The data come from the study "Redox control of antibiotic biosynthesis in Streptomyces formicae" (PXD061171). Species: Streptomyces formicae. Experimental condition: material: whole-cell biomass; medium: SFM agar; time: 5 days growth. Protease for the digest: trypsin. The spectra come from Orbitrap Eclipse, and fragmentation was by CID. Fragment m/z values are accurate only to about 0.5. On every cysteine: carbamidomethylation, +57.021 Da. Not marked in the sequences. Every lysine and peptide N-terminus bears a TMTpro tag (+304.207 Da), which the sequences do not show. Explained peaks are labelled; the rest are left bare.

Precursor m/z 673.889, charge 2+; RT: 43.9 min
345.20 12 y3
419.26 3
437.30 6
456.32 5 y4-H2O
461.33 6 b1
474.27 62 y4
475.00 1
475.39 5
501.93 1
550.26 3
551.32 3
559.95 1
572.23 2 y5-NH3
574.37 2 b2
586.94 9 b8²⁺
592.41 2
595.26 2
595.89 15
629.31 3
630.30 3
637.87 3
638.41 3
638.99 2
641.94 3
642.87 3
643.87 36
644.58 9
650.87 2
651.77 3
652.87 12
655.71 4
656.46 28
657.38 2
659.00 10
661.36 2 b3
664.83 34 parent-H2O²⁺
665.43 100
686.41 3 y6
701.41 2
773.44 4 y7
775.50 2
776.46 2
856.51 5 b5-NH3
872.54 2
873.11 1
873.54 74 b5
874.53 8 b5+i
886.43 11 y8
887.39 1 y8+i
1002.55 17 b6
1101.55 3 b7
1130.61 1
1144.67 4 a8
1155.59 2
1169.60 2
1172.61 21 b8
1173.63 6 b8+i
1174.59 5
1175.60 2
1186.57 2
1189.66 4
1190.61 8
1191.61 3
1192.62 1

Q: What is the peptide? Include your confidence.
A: RLSPDEVAR
Match confidence: 99%

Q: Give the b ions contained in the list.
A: b1, b2, b3, b5, b6, b7 and b8.

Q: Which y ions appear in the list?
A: y3, y4, y6, y7 and y8.